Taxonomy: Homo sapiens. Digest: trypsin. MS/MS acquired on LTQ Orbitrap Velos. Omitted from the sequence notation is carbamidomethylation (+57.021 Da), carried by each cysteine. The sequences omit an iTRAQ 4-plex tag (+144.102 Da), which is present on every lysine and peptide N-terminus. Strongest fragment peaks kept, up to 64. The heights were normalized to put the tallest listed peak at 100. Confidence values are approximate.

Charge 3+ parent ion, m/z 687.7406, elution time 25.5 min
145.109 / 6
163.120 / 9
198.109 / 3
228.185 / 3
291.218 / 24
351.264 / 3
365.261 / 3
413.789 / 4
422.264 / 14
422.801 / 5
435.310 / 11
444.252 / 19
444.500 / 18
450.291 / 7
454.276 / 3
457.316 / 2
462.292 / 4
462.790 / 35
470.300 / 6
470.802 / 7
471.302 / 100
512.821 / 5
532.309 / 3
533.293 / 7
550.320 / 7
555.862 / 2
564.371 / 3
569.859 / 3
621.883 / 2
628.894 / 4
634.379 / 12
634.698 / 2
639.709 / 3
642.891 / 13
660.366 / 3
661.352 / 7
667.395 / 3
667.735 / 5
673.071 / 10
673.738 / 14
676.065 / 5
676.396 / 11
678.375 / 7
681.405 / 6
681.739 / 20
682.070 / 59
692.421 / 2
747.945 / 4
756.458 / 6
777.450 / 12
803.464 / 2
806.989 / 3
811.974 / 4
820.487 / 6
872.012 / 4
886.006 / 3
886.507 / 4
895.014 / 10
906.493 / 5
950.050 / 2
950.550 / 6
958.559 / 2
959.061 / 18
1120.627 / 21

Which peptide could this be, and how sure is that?
RRKPDTIEVQQMK
Confidence: 0.90

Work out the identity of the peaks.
[(291.22, "y1 +K"), (422.26, "y2 +M"), (550.32, "y3 +Q"), (678.38, "y4 +Q"), (777.45, "y5 +V"), (906.49, "y6 +E"), (1120.63, "y8 +TI"), (457.32, "b2 +RR"), (365.26, "b3++ +K"), (413.79, "b4++ +P"), (471.30, "b5++ +D"), (642.89, "b8++ +TIE"), (692.42, "b9++ +V"), (756.46, "b10++ +Q"), (820.49, "b11++ +Q"), (886.01, "b12++ +M"), (532.31, "y3-H2O"), (533.29, "y3-NH3"), (660.37, "y4-H2O"), (661.35, "y4-NH3"), (872.01, "y12-H2O++"), (462.29, "b5-H2O++"), (462.79, "b5-NH3++"), (512.82, "b6-H2O++"), (569.86, "b7-NH3++"), (634.38, "b8-NH3++"), (747.95, "b10-NH3++"), (811.97, "b11-NH3++"), (681.74, "precursor-H2O+++"), (682.07, "precursor-NH3+++"), (145.11, "intact tag"), (886.51, "b12++ iso1")]

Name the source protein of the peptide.
Moesin (MSN, P26038), residues 294 to 306; it is shared, with other genes numbering 2.

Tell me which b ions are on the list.
b2, b3, b4, b5, b8, b9, b10, b11 and b12.

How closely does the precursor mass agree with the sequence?
Since the calculated m/z is 687.7369, the error works out to +5.3 ppm.